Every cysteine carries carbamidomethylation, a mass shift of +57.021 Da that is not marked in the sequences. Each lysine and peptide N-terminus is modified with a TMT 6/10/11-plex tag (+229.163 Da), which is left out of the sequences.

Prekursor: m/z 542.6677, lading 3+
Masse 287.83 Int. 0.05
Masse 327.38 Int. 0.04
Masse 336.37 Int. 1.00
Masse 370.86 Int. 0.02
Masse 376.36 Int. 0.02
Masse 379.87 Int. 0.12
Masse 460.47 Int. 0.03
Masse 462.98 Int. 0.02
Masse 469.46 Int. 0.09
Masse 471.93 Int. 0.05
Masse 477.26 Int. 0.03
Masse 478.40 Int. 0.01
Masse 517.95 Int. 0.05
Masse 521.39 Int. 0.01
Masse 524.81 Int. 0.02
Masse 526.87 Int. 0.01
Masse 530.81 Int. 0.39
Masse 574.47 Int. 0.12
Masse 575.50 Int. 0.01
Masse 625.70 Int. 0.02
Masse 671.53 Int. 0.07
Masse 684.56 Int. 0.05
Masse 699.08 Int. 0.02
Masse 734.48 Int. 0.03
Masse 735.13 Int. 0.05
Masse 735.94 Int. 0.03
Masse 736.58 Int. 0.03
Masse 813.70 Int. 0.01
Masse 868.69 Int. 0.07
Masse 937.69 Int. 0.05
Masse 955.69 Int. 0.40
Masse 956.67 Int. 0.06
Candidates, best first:
1. LLLDPSSPPTK (99%)
Precursor mass error: +0.4 ppm
From protein: Ragulator complex protein LAMTOR1 (LAMTOR1, Q6IAA8)
Location: 21-31
Taxon: Homo sapiens
Neutral mass: 1624.981 Da
Residues whose order the peaks leave open: L1-D4, P5-S6, P9-T10
Peak identities:
Masse 287.83 Int. 0.05 <y3²⁺>
Masse 327.38 Int. 0.04 <?>
Masse 336.37 Int. 1.00 <y4²⁺>
Masse 370.86 Int. 0.02 <?>
Masse 376.36 Int. 0.02 <y1>
Masse 379.87 Int. 0.12 <y5²⁺>
Masse 460.47 Int. 0.03 <y2-NH3>
Masse 462.98 Int. 0.02 <y7-H2O²⁺>
Masse 469.46 Int. 0.09 <b7-H2O²⁺>
Masse 471.93 Int. 0.05 <y7²⁺>
Masse 477.26 Int. 0.03 <?>
Masse 478.40 Int. 0.01 <?>
Masse 517.95 Int. 0.05 <b8-H2O²⁺>
Masse 521.39 Int. 0.01 <?>
Masse 524.81 Int. 0.02 <?>
Masse 526.87 Int. 0.01 <?>
Masse 530.81 Int. 0.39 <?>
Masse 574.47 Int. 0.12 <y3>
Masse 575.50 Int. 0.01 <y3 M+1>
Masse 625.70 Int. 0.02 <?>
Masse 671.53 Int. 0.07 <y4>
Masse 684.56 Int. 0.05 <b4>
Masse 699.08 Int. 0.02 <?>
Masse 734.48 Int. 0.03 <?>
Masse 735.13 Int. 0.05 <?>
Masse 735.94 Int. 0.03 <?>
Masse 736.58 Int. 0.03 <?>
Masse 813.70 Int. 0.01 <?>
Masse 868.69 Int. 0.07 <b6>
Masse 937.69 Int. 0.05 <b7-H2O>
Masse 955.69 Int. 0.40 <b7>
Masse 956.67 Int. 0.06 <b7 M+1>

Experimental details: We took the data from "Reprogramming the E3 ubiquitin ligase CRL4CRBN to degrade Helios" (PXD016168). The sample was obtained from Homo sapiens. Sample details: run type: fraction series; strain: Jurkat; material: cells; health: T-cell acute lymphoblastic leukemia cell line; time: 4 hours; tmt channels: vehicle (DMSO) x3, ALV1 1 µM, ALV2 1 µM; fraction: 20. The protein sample was treated with trypsin for digestion. Spectra were acquired by CID fragmentation; the instrument was Orbitrap Fusion Lumos. Expect fragment mass errors of up to 0.5 m/z.